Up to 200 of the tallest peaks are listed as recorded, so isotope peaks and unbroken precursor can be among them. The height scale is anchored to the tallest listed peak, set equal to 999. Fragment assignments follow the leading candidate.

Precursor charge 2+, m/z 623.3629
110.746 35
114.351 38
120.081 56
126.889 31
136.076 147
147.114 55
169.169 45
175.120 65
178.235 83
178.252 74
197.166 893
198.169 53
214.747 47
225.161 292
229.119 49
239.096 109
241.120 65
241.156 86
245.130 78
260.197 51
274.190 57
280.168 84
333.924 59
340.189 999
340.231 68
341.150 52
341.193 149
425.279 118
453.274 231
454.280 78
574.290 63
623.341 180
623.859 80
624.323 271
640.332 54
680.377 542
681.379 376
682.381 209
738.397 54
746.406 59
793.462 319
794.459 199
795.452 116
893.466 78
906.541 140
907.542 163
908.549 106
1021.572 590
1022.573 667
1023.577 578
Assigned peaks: 136.076 [imm Y] | 175.120 [y1] | 197.166 [a2] | 198.169 [a2 13C] | 225.161 [b2] | 229.119 [internal DL] | 340.189 [b3] | 341.193 [b3 13C] | 425.279 [a4] | 453.274 [b4] | 454.280 [b4 13C] | 680.377 [y6] | 681.379 [y6 13C] | 682.381 [y6 13C2] | 793.462 [y7] | 794.459 [y7 13C] | 906.541 [y8] | 1021.572 [y9] | 1022.573 [y9 13C] | 1023.577 [y9 13C2]
Top hit: (+26.02)-VVDLIGYIATR
How sure: likely
Close rivals: n/a
Observed mass: 1244.711 Da

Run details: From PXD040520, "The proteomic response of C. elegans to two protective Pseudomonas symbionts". Organism: Caenorhabditis elegans. The sample: material: whole body; genotype: wild type; treatment: Pseudomonas lurida MYb11; time: 12 h post L4 (young adult); medium: peptone-free medium plates. The protease here was trypsin. Acquired on Orbitrap Fusion Lumos with HCD.